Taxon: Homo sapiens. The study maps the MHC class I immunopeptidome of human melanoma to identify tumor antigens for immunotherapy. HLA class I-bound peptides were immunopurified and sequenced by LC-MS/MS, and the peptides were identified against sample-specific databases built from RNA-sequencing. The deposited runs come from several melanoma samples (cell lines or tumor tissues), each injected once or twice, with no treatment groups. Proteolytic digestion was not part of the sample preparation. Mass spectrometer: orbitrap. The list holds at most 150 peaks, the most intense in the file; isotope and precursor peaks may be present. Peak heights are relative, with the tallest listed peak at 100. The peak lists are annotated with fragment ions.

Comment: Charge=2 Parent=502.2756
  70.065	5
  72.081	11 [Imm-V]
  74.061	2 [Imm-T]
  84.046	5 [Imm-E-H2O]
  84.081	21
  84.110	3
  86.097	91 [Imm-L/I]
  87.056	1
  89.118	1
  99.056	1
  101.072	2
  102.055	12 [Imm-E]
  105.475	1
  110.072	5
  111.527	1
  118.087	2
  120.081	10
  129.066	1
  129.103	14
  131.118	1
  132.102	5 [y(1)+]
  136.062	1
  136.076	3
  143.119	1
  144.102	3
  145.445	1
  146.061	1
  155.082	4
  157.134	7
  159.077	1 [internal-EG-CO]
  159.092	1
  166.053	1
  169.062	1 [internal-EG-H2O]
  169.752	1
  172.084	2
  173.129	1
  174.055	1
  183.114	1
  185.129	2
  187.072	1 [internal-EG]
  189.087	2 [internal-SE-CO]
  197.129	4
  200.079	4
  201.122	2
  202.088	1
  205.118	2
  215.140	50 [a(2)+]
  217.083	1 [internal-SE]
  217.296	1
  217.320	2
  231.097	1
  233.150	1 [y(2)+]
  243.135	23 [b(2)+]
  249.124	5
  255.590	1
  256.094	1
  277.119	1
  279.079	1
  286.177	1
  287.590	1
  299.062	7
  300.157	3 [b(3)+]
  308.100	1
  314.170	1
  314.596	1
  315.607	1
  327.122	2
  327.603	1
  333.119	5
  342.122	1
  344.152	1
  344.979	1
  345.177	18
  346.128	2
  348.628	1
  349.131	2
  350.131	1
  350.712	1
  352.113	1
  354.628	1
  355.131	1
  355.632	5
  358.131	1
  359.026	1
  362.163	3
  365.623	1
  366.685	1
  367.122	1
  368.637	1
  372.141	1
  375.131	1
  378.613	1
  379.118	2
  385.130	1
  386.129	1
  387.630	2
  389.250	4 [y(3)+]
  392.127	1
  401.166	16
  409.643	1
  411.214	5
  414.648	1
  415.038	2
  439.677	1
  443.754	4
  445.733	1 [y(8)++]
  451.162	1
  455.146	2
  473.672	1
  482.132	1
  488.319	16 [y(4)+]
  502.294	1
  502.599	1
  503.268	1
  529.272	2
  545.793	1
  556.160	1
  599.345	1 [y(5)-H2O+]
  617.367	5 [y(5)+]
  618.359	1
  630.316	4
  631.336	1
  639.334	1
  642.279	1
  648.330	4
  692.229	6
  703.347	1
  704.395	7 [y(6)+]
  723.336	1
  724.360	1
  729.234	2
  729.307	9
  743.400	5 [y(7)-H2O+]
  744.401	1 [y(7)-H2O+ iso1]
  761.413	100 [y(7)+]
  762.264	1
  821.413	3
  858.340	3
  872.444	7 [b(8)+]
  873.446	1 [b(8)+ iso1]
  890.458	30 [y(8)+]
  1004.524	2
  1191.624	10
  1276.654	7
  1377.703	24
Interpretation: LEGSEVRTI [near certain]
Share of listed intensity explained: 55% | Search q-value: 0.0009 | Organism: Homo sapiens